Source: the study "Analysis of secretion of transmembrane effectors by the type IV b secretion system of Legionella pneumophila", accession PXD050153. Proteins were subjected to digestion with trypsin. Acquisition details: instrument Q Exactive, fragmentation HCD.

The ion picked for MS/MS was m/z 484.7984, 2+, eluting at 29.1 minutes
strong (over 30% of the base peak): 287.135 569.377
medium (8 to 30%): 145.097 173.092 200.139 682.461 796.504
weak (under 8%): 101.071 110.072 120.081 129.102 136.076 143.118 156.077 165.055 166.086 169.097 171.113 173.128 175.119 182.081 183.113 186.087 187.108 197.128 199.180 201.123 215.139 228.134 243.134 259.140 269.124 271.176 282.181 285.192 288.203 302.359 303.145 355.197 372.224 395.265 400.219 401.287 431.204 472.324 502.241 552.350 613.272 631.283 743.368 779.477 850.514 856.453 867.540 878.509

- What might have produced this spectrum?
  {"TANIPAILR": "99%"}

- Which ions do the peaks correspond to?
  569.38 is y5, 287.14 is b3, 145.10 is a2, 796.50 is y7, 173.09 is b2, 200.14 is int. NI-CO, 682.46 is y6, 175.12 is y1, 372.22 is a4, 552.35 is y5-NH3, 472.32 is y4, 285.19 is y5++, 228.13 is int. NI, 400.22 is b4, 282.18 is int. IPA, 186.09 is int. AN, 779.48 is y7-NH3, 259.14 is a3, 169.10 is int. PA, 288.20 is y2, 269.12 is b3-H2O, 850.51 is y8-NH3, 395.27 is int. IPAI, 271.18 is y2-NH3, 867.54 is y8, 401.29 is y3

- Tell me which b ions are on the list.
  b2, b3 and b4.

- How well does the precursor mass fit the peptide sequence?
  Calculated m/z: 484.7980; error: +0.8 ppm.

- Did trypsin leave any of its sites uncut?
  Missed sites: 0.